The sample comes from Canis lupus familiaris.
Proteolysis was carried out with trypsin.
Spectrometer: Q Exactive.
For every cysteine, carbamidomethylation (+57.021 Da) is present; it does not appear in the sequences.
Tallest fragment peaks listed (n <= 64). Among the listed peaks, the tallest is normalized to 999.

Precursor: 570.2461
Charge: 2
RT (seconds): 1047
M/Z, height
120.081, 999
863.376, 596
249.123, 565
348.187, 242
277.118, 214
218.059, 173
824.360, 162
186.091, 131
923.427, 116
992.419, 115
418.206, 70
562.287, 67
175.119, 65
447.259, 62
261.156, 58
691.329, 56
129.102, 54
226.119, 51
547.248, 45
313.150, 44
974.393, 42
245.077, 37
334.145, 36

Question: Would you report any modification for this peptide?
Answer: Nope.

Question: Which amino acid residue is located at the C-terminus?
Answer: It is lysine (K).

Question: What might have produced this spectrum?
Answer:
1. FEGDEDVSNK | secure

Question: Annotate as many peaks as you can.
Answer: 120.081: imm. F; 129.102: y1-H2O; 245.077: int DE; 249.123: a2; 261.156: y2; 277.118: b2; 334.145: b3; 348.187: y3; 447.259: y4; 562.287: y5; 691.329: y6; 863.376: y8; 974.393: y9-H2O; 992.419: y9

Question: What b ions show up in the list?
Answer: b2 and b3.